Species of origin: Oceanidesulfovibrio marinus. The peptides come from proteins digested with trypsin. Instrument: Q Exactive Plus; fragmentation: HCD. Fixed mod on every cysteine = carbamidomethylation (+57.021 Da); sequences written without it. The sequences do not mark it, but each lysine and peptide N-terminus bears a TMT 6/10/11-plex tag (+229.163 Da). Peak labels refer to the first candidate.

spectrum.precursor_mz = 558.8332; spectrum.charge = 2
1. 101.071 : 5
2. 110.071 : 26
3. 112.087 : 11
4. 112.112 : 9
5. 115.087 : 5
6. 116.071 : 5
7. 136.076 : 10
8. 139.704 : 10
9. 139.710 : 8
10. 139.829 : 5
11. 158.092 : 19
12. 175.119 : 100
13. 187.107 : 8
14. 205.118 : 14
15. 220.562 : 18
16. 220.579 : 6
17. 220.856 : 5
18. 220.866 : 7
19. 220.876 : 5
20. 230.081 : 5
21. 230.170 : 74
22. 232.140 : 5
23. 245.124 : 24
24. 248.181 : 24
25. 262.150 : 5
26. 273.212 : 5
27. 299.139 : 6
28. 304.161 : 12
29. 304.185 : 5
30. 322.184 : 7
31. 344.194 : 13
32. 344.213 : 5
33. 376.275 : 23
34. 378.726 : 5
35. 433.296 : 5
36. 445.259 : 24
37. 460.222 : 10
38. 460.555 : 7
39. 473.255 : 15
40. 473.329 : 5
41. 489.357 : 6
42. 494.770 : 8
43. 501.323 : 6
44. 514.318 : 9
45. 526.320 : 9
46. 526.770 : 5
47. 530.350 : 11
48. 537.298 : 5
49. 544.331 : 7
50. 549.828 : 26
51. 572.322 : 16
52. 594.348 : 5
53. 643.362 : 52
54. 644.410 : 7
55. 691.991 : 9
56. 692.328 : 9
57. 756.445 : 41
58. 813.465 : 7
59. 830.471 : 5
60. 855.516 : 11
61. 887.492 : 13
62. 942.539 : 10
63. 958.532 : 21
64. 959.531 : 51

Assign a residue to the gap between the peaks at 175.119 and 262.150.
The spacing comes out at 87.031. That corresponds to serine (S), residue mass 87.032.

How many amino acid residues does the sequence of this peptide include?
Length: 9 residues.

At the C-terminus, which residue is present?
Arginine (R)

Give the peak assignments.
* 175.119 = y1
* 262.150 = y2
* 644.410 = y6
* 830.471 = y8
* 344.213 = b2
* 473.255 = b3
* 572.322 = b4
* 643.362 = b5
* 756.445 = b6
* 855.516 = b7
* 942.539 = b8
* 158.092 = y1-NH3
* 245.124 = y2-NH3
* 344.194 = y3-NH3
* 445.259 = a3
* 544.331 = a4
* 549.828 = p-H2O 2+
* 187.107 = internal VS
* 112.087 = immonium R-NH3
* 230.170 = cleaved tag

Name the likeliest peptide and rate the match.
GGEVAIVSR (confident)

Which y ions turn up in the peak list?
y1, y2, y6 and y8.

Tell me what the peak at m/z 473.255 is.
You are looking at b3 at m/z 473.255, which corresponds to the first 3 residues (GGE), charge 1+.